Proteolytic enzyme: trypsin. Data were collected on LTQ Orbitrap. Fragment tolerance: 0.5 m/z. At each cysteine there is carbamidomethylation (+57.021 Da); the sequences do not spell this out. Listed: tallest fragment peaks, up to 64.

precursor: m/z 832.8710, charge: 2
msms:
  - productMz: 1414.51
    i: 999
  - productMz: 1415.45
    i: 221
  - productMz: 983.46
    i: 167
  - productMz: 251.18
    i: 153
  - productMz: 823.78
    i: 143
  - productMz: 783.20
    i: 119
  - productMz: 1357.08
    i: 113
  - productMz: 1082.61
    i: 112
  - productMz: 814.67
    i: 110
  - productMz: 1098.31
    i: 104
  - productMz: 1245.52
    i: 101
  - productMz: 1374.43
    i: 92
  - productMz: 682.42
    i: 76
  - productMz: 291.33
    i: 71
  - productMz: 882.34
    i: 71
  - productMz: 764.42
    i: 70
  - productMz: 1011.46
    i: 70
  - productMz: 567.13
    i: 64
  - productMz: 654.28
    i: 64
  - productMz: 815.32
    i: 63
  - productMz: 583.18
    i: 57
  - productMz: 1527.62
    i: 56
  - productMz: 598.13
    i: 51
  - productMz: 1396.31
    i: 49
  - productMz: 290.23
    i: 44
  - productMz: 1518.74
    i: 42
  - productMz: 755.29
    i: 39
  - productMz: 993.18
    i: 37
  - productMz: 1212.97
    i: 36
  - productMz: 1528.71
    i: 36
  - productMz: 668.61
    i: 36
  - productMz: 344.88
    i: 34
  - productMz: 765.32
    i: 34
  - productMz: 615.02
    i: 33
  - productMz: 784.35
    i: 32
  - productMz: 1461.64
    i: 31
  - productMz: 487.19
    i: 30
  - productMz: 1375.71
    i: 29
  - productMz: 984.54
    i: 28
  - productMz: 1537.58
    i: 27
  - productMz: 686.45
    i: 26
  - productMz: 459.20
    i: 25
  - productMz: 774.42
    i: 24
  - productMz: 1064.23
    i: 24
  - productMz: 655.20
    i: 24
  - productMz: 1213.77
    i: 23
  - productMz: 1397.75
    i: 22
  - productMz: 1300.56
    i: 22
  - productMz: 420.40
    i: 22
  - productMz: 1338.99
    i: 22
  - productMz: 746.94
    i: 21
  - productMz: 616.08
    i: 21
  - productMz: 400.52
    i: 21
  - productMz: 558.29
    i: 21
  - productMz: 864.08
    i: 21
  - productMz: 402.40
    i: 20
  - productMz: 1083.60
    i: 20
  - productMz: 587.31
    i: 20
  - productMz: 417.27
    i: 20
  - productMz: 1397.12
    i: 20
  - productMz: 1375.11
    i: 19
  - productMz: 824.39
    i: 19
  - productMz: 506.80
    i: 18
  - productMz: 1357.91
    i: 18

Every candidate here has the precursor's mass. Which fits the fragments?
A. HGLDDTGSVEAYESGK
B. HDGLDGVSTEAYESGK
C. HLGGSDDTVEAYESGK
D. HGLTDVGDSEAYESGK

C, peptide HLGGSDDTVEAYESGK. Matched fragment ions of the b and y series: 15 for A, 14 for B, 23 for C and 15 for D.

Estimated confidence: very high
What each peak is: b2 at 251.18, b3-18 at 290.23, b6 at 567.13, y5 at 583.18, b7 at 682.42, y15^2 at 764.42, y7 or b8 at 783.20, precursor-18^2 at 823.78, y9 at 983.46, y9 isotope at 984.54, b10 at 1011.46, b11 at 1082.61, b11 isotope at 1083.60, y10 at 1098.31, b12 at 1245.52, y12 at 1300.56, b13 at 1374.43, y14 at 1414.51, y14 isotope at 1415.45, b14 at 1461.64, b15 at 1518.74, y15 at 1527.62, y15 isotope at 1528.71